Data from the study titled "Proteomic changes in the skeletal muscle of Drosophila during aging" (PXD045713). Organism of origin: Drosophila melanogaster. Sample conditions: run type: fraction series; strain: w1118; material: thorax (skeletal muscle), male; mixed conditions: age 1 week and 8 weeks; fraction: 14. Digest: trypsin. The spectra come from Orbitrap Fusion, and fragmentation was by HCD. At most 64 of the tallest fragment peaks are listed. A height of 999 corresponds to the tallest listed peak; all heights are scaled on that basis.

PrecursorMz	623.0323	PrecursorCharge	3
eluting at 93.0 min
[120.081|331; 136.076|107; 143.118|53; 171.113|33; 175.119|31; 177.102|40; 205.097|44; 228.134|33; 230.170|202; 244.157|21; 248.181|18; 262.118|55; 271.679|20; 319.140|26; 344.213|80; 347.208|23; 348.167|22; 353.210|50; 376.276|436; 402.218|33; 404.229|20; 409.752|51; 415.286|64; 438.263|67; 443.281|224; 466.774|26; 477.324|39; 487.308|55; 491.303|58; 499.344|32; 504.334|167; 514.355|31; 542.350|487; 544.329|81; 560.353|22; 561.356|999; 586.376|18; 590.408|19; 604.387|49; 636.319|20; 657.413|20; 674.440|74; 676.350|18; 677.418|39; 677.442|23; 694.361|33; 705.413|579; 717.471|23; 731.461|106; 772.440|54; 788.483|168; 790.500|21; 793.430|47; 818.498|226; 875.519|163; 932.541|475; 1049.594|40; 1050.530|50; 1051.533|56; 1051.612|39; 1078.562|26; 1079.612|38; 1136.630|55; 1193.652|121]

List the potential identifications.
[TMT6plex]-NVVYLGGFGGIGQK[TMT6plex]
Confidence in the match: confident, 99%

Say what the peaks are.
376.28 → y1
504.33 → y2
561.36 → y3
674.44 → y4
731.46 → y5
788.48 → y6
1049.59 → y9
344.21 → b1
443.28 → b2
542.35 → b3
705.41 → b4
818.50 → b5
875.52 → b6
932.54 → b7
1079.61 → b8
1136.63 → b9
1193.65 → b10
487.31 → y2-NH3
244.16 → y2-NH3 2+
544.33 → y3-NH3
657.41 → y4-NH3
415.29 → a2
514.36 → a3
677.42 → a4
790.50 → a5
1051.61 → a8
143.12 → int. LG-CO
171.11 → int. LG
177.10 → int. GF-CO
205.10 → int. GF
228.13 → int. LGG
262.12 → int. GGF
319.14 → int. GGFG
120.08 → F immonium
136.08 → Y immonium
230.17 → intact tag

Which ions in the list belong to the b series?
b1, b2, b3, b4, b5, b6, b7, b8, b9 and b10.

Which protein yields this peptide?
Fat body protein 2 (Dmel\CG4842, Q9VV47), residues 7 to 20.

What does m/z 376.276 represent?
The ion y1 accounts for m/z 376.276: the last residue (K), charge 1+.